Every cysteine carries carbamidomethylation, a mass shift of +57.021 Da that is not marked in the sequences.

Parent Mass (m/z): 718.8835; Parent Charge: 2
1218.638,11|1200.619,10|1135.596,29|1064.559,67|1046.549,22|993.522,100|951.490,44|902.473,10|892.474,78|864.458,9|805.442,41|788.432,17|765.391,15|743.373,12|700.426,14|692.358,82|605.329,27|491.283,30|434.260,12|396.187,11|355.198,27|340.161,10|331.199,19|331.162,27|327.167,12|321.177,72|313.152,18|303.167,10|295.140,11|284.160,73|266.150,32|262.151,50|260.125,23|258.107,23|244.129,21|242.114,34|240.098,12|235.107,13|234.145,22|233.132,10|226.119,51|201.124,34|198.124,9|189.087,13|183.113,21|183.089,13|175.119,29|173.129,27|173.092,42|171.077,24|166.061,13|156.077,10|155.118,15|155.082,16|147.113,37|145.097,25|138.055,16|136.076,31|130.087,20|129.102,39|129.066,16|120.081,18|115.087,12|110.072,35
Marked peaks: y1 = 147.11 | y2 = 234.15 | y3 = 321.18 | y4 = 434.26 | y5 = 491.28 | y6 = 605.33 | y7 = 692.36 | y8 = 805.44 | y9 = 892.47 | y10 = 993.52 | y11 = 1064.56 | y12 = 1135.60 | b2 = 201.12 | y1-H2O = 129.10 | y1-NH3 = 130.09 | y3-H2O = 303.17 | y11-H2O = 1046.55 | y13-H2O = 1218.64 | b2-H2O = 183.11 | b3-H2O = 284.16 | b4-H2O = 355.20 | a2 = 173.13 | int(TA-CO) = 145.10 | int(TA-H2O) = 155.08 | int(ST-H2O) = 171.08 | int(TA) = 173.09 | int(ST) = 189.09 | int(TAA-H2O) = 226.12 | int(STA-H2O) = 242.11 | int(TAA) = 244.13 | int(STA) = 260.13 | int(STAA) = 331.16
Possible identities: {"LSTAATSLSNGISSK": "99%"}
Monoisotopic mass: 1435.7518 Da; Mass error: +0.4 ppm; From protein: Deoxyribodipyrimidine photo-lyase (LOC118282024, A0A9R0ETD8); Order not fixed by the main ion series: L1-S2

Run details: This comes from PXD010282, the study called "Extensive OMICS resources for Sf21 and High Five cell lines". Organisms in this study: Spodoptera frugiperda and Trichoplusia ni. Sample conditions: strain: Sf21; material: cells; extract: tryptic peptides, high pH reversed-phase prefractionated; method: MaxQuant Andromeda peak list, HCD FTMS. Proteins were cut into peptides with trypsin. Where isotope peaks gave a fragment's charge, it was converted to its singly charged m/z.